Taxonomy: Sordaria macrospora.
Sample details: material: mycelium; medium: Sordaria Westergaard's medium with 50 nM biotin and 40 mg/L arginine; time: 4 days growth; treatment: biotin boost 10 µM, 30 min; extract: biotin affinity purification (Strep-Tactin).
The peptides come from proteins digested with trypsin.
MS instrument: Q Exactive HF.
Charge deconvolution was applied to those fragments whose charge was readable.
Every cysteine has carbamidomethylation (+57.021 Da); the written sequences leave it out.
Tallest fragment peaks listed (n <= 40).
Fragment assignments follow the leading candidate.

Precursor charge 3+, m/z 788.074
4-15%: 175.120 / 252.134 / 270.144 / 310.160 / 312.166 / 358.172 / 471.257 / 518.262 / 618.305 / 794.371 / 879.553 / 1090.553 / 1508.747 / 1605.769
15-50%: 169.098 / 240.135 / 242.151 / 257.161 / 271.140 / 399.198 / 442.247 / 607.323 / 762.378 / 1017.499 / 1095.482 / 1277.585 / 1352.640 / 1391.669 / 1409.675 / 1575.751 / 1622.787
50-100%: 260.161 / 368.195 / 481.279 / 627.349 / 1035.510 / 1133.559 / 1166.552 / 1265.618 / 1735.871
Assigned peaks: y2 (260.161); y6 (627.349); b2 (242.151); b5 (607.323); b9 (1035.510); b9(2+) (518.262); b10 (1166.552); b11 (1265.618); b12 (1352.640); b13 (1409.675); b14 (1508.747); b15 (1622.787); b16 (1735.871); b9-H2O (1017.499); b13-H2O (1391.669); b15-NH3 (1605.769); internal PA (169.098); internal PAA (240.135); internal GVN (271.140); internal SGVN (358.172); internal PAAQ (368.195); internal PAAQL (481.279)
Matches:
1. LQVEHPTTEMVSGVNLPAAQLQ	very strong, 99%
Modified residues: none
Chemical formula: C102H168N28O34S
Explained intensity: 71%
Bond coverage: 11 of 21
Protein: Biotin carboxylase (SMACR_09567, A0A8S8ZG96)
Position in protein: 376-397
Peptide ends: one end was not made by the enzyme
Order not shown by the fragments: L1-Q2, V3-H5, P6-E9, P17-Q20, L21-Q22